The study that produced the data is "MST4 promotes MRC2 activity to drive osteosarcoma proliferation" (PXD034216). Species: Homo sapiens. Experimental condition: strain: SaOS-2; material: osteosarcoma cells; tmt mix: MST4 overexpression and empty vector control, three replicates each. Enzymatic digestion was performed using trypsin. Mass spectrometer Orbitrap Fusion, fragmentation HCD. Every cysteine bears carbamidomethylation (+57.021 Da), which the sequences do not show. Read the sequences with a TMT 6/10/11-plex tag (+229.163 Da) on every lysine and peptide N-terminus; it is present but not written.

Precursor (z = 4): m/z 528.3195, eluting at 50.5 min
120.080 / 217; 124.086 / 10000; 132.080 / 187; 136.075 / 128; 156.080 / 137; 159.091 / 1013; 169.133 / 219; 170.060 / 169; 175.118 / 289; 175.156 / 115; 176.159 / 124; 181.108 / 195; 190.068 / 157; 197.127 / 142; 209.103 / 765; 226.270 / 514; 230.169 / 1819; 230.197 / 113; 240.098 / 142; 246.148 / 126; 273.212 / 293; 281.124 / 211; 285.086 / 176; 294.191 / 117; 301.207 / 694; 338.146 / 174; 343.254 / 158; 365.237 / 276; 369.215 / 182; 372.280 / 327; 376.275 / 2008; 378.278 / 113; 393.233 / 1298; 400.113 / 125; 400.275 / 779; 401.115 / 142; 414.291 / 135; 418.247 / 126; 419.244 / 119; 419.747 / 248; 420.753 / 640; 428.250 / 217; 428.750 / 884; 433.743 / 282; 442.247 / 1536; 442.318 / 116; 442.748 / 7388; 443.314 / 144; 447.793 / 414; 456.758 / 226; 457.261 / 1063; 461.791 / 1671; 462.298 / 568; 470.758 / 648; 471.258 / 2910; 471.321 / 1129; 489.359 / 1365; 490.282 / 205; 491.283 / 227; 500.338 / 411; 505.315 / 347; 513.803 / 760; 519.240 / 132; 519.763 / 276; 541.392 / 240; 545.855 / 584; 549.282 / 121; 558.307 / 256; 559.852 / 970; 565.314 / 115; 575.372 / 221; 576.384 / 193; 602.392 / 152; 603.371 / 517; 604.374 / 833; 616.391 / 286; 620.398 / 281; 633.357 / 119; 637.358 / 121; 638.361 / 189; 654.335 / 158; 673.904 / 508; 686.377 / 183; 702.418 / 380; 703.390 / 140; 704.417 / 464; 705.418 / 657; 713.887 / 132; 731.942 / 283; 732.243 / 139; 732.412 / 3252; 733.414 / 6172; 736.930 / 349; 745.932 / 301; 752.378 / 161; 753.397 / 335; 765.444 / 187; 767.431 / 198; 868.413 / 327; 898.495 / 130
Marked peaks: immonium F (120.080) | cleaved tag (230.169) | y1 (376.275) | b2 (418.247) | b4++ (461.791) | y2 (489.359) | b6++ (559.852) | b3 (565.314) | y3-H2O (602.392) | y3-NH3 (603.371) | b7++ (616.391) | y3 (620.398) | b8++ (673.904) | b9++ (702.418) | b10-H2O++ (736.930) | b10++ (745.932)
Match: STFKPVIDGSMLK (90%)
Modifications: only the fixed ones; Calculated monoisotopic mass: 2109.2476 Da; Bond coverage: 10 of 12; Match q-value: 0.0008; Protein: MAP7 domain-containing protein 3 (MAP7D3, Q8IWC1); Protein positions: 52-64; Precursor neutral mass: 2109.249 Da